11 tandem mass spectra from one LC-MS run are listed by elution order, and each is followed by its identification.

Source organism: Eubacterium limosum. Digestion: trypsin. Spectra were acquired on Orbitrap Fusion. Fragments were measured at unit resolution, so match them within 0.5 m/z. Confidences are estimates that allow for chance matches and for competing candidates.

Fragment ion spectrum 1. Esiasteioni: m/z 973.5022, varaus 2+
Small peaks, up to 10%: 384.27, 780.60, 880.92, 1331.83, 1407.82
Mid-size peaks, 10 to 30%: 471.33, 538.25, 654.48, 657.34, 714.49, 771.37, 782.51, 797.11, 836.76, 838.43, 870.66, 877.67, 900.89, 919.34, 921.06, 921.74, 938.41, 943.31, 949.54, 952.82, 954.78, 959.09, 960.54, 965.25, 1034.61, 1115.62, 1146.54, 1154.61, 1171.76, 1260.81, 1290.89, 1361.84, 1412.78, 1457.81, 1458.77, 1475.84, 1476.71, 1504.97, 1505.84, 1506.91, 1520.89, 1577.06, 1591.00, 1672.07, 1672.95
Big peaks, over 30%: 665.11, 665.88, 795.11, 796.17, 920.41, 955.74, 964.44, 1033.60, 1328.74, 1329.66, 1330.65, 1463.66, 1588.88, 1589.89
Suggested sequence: GVVNGGTTNIYVDGQPVAGK, probability 99%
Precursor error: -0.3 ppm
Residues the ladder does not order: G1-N4, G5-T7, G14-Q15, P16-V17, A18-K20
Fragment ions:
y5	471.33
y8	771.37
y9	870.66
y10	1033.60
y11	1146.54
y12	1260.81
y13	1361.84
y16	1577.06
b13	1290.89
b15	1475.84
b17	1672.07
b9-H2O	782.51
b15-H2O	1457.81
precursor-H2O(2+)	964.44
y10 M+1	1034.61
b15-H2O M+1	1458.77
b15 M+1	1476.71
b17 M+1	1672.95

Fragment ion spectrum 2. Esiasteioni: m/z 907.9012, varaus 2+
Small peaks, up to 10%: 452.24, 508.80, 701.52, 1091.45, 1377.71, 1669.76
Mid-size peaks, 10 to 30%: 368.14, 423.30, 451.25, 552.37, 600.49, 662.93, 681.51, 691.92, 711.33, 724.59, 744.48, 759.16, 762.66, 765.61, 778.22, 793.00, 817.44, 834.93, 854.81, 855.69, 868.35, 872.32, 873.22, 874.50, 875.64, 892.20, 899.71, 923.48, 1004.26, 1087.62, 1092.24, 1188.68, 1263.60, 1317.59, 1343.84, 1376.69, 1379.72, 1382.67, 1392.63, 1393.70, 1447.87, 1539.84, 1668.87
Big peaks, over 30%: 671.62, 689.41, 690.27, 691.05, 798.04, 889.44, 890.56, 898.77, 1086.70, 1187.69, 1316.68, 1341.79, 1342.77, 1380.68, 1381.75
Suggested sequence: GYFMETYNKEEFEK, probability 99%
Precursor error: +0.5 ppm
Residues the ladder does not order: G1-Y2, N8-K9
Fragment ions:
y3	423.30
y4	552.37
y5	681.51
y7	923.48
y8	1086.70
y9	1187.69
y10	1316.68
y11	1447.87
y11(2+)	724.59
y12(2+)	798.04
b3	368.14
b10	1263.60
b11	1392.63
b12	1539.84
b13	1668.87
b6-H2O	711.33
b7-H2O	874.50
a5	600.49
a6	701.52
precursor-H2O(2+)	898.77
y8 M+1	1087.62
y9 M+1	1188.68
y10 M+1	1317.59
b11 M+1	1393.70
b13 M+1	1669.76

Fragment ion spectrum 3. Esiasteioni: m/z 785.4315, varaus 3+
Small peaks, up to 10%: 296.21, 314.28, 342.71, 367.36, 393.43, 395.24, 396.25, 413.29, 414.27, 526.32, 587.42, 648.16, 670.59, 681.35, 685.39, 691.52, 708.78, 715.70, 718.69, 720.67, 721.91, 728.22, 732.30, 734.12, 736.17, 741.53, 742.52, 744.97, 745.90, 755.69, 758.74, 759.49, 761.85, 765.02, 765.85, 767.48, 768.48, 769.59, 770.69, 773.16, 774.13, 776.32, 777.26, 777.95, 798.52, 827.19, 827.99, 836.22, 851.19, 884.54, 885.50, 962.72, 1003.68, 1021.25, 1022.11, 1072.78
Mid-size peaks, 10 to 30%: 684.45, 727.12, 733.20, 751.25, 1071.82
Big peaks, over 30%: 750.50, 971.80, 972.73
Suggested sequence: VLTVPSGYRPEASIVTPGAQGVR, probability 90%
Precursor error: -1.2 ppm
Residues the ladder does not order: V1-L2, P5-I14, V15-T16, P17-R23
Fragment ions:
y7	684.45
y9	884.54
y19(2+)	971.80
y20(2+)	1021.25
y21(2+)	1071.82
b4	413.29
b14(2+)	736.17
b16(2+)	836.22
y8-H2O	767.48
y8-NH3	768.48
b3-H2O	296.21
b4-H2O	395.24
b14-H2O(2+)	727.12
b15-NH3(2+)	777.26
b16-H2O(2+)	827.19
b4-H2O M+1	396.25
b4 M+1	414.27
y7 M+1	685.39
y9 M+1	885.50

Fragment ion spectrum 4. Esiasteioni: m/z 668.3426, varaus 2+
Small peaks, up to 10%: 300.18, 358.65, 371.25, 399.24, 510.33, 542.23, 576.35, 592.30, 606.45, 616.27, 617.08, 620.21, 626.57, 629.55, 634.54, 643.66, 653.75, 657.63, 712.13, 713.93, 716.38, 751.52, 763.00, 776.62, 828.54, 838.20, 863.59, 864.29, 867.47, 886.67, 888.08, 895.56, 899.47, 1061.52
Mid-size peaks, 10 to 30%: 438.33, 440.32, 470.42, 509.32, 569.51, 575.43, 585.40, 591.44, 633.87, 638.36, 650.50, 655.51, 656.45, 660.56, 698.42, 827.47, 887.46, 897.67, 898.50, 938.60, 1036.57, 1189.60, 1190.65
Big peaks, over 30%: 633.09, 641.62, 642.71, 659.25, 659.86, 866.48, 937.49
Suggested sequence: ADIVADIEAYQK, probability 99%
Precursor error: -0.9 ppm
Residues the ladder does not order: none
Fragment ions:
y3	438.33
y4	509.32
y5	638.36
y6	751.52
y7	866.48
y8	937.49
y9	1036.57
y10(2+)	575.43
y11(2+)	633.09
b3	300.18
b4	399.24
b5	470.42
b6	585.40
b7	698.42
b8	827.47
b9	898.50
b10	1061.52
b11	1189.60
a4	371.25
precursor-H2O(2+)	659.25
y4 M+1	510.33
b8 M+1	828.54
y7 M+1	867.47
b9 M+1	899.47
y8 M+1	938.60
b11 M+1	1190.65

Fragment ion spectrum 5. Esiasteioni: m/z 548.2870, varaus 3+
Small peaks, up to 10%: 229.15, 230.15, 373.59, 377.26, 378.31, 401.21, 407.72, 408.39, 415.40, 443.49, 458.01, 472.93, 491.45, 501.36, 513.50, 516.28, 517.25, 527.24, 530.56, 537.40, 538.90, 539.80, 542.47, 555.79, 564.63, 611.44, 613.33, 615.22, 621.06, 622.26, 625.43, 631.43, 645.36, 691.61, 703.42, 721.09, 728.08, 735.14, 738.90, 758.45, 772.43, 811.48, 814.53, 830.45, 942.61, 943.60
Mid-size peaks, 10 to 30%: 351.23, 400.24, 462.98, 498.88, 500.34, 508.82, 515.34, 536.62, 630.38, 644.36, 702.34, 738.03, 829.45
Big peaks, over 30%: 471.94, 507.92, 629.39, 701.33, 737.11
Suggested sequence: AVTMLIEAIGEDPQR, probability 99%
Precursor error: -0.3 ppm
Source protein: GTP cyclohydrolase 1 (folE, A0AAC9QUA1)
Location: 9-23
Residues the ladder does not order: A1-V2, T3-I6, P13-R15
Fragment ions:
y3	400.24
y4	515.34
y5	644.36
y6	701.33
y6(2+)	351.23
y7	814.53
y7(2+)	407.72
y8(2+)	443.49
y9(2+)	507.92
y13(2+)	737.11
b6	629.39
b7	758.45
b8	829.45
b9	942.61
b9(2+)	471.94
b10(2+)	500.34
y9-H2O(2+)	498.88
b8-H2O	811.48
b9-H2O(2+)	462.98
y10(2+) or b11(2+)	564.63
y3 M+1	401.21
b6 M+1	630.38
y5 M+1	645.36
y6 M+1	702.34
b8 M+1	830.45
b9 M+1	943.60

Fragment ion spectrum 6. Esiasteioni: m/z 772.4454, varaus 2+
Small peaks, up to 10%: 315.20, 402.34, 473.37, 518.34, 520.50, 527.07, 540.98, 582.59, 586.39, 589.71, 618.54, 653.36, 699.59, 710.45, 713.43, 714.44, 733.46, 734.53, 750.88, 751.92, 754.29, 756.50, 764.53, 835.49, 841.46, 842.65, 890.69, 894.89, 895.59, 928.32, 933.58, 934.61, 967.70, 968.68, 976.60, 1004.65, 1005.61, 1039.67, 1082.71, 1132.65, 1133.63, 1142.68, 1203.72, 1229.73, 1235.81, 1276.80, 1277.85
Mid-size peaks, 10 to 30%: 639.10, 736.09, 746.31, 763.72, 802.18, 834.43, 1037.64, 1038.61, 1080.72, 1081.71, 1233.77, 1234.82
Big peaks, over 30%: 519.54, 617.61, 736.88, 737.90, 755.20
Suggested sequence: INLAQAVTFLASAPK, probability 90%
Precursor error: -0.5 ppm
Residues the ladder does not order: I1-L3, A13-K15
Fragment ions:
y3	315.20
y4	402.34
y5	473.37
y6	586.39
y7	733.46
y8	834.43
y9	933.58
y10	1004.65
y11	1132.65
y12	1203.72
b7	710.45
b11	1142.68
b12	1229.73
precursor-H2O(2+)	763.72
y7 M+1	734.53
y8 M+1	835.49
y9 M+1	934.61
y10 M+1	1005.61
y11 M+1	1133.63

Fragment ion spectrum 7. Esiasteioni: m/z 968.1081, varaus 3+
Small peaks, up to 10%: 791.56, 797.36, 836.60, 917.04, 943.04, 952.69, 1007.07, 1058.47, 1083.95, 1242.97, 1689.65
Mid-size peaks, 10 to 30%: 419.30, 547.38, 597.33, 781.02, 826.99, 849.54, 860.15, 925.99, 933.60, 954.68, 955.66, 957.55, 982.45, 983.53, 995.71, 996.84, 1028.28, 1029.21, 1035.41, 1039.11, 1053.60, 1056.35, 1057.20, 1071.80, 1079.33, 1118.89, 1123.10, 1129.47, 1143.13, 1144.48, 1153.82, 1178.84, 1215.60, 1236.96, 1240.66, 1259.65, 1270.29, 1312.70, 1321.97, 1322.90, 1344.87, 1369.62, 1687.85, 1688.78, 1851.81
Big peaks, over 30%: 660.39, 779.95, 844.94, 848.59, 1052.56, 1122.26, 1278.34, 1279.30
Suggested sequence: GQGPAWANSLFEDNAEYGFGMLQASNK, probability 90%
Precursor error: -0.1 ppm
Source protein: Pyruvate:ferredoxin oxidoreductase (nifJ, A0AAC9W427)
Location: 860-886
Residues the ladder does not order: G1-W6, A7-L10, E12-A15, S25-K27
Fragment ions:
y4	419.30
y5	547.38
y6	660.39
y7	791.56
y8	848.59
y9	995.71
y10	1052.56
y11	1215.60
y21(2+)	1153.82
b6	597.33
b10	982.45
b11	1129.47
b15(2+)	779.95
b16	1687.85
b17(2+)	925.99
b18(2+)	954.68
b19(2+)	1028.28
b21(2+)	1122.26
b22(2+)	1178.84
b24(2+)	1278.34
b12-H2O	1240.66
b17-H2O(2+)	917.04
b25-H2O(2+)	1312.70
b26-H2O(2+)	1369.62
y8 M+1	849.54
b10 M+1	983.53
y10 M+1	1053.60
b16 M+1	1688.78

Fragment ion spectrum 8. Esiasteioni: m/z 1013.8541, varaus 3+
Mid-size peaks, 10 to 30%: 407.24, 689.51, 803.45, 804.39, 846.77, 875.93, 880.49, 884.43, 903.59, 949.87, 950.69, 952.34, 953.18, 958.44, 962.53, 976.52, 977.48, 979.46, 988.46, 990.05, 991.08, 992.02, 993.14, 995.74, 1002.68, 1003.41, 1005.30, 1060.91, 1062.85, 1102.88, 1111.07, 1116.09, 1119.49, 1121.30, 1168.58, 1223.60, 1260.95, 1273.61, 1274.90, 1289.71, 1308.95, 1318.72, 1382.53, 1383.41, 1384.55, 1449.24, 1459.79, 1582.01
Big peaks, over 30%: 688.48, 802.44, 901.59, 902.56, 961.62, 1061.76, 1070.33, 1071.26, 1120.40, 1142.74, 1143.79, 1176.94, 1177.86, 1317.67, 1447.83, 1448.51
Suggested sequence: QTAYMATLQKPSFIWMQIVNPAIMEK, probability 99%
Precursor error: -0.9 ppm
Source protein: Fe/B12 periplasmic-binding domain-containing protein (B2M23_06910, A0AAC9QTA9)
Location: 80-105
Residues the ladder does not order: Q1-M5, A6-L8, Q9-I14, Q17-I18, P21-A22, M24-K26
Fragment ions:
y3	407.24
y6	688.48
y7	802.44
y8	901.59
y10	1142.74
y11	1273.61
y12	1459.79
y21(2+)	1223.60
b8	880.49
b16(2+)	949.87
b18(2+)	1070.33
b20(2+)	1176.94
b22(2+)	1260.95
b23(2+)	1317.67
b15(2+) or y8-NH3	884.43
y6 M+1	689.51
y7 M+1	803.45
y8 M+1	902.56

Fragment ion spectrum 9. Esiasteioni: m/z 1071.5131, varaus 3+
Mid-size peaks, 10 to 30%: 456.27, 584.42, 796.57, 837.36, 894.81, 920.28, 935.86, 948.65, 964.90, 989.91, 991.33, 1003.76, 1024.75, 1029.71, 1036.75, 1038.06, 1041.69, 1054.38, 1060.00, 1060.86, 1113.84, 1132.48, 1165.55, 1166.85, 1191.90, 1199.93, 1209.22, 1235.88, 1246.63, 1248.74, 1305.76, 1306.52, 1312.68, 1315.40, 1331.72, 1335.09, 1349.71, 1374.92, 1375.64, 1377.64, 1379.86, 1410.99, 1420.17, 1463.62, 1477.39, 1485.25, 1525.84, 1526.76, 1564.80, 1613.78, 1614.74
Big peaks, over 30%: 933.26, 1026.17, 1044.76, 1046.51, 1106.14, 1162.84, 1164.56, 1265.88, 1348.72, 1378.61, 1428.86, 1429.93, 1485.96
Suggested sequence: GETSGNYQEVVAIDYDC[+57.0215]DADTLLVQVLPK, probability 90%
Precursor error: -1.7 ppm
Residues the ladder does not order: G1-Q8, E9-V11, D14-A19, D20-L22, P28-K29
Fragment ions:
y4	456.27
y5	584.42
y7	796.57
y16(2+)	933.26
y17(2+)	989.91
b8	837.36
b11	1164.56
b13	1348.72
b19(2+)	1044.76
b22(2+)	1209.22
b23(2+)	1265.88
b24(2+)	1315.40
b26(2+)	1428.86
b27(2+)	1485.25
b13-NH3	1331.72
b14 or y26(2+)	1463.62
b11 M+1	1165.55
b13 M+1	1349.71

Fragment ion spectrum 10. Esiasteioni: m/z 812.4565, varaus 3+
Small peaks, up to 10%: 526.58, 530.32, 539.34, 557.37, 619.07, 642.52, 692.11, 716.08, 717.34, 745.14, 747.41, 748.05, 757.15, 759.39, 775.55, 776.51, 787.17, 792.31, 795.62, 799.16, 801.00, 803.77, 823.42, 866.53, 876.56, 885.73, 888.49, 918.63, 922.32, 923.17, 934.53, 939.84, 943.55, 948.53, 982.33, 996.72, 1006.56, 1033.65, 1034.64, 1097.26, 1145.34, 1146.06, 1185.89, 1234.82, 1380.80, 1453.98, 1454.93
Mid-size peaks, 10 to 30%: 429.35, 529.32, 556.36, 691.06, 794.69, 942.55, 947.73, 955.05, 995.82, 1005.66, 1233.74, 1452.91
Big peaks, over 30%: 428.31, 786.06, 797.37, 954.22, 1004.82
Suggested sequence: LGANEAPPAIVSIFLGDQLTPALK, probability 90%
Precursor error: +0.2 ppm
Residues the ladder does not order: L1-A6, P7-I10, S12-I13, G16-Q18, P21-L23
Fragment ions:
y4	428.31
y5	529.32
y6	642.52
y9	942.55
b6	556.36
b10	934.53
b11	1033.65
b13	1233.74
b14	1380.80
b14(2+)	691.06
b19(2+)	954.22
b20(2+)	1004.82
b23(2+)	1145.34
b6-NH3	539.34
b18-H2O(2+)	888.49
b20-H2O(2+)	995.82
y4 M+1	429.35
y5 M+1	530.32
b6 M+1	557.37
b11 M+1	1034.64
b13 M+1	1234.82

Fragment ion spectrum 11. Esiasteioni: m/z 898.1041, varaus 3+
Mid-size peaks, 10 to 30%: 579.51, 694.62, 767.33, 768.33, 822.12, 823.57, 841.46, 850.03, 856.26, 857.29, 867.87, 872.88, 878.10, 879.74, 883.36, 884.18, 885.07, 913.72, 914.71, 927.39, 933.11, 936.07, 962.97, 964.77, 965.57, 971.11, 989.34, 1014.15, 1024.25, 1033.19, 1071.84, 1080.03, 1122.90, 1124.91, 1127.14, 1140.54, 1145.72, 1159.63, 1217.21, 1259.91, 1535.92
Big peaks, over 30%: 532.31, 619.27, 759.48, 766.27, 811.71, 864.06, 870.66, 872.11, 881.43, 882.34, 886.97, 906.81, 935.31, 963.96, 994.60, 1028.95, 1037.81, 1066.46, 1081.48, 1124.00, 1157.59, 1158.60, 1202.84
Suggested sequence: KLTESIEDYIETIYLDFSQDNR, probability 90%
Precursor error: -0.4 ppm
Residues the ladder does not order: K1-I13, Q19-D20
Fragment ions:
y4	532.31
y5	619.27
y6	766.27
y7	881.43
y8	994.60
y9	1157.59
y9(2+)	579.51
b13	1535.92
b13(2+)	768.33
b14(2+)	850.03
b15(2+)	906.81
b16(2+)	963.96
b17(2+)	1037.81
b18(2+)	1081.48
b20(2+)	1202.84
b21(2+)	1259.91
y9-NH3	1140.54
y20-H2O(2+)	1217.21
b13-H2O(2+)	759.48
y6 M+1	767.33
y7 M+1	882.34
y9 M+1	1158.60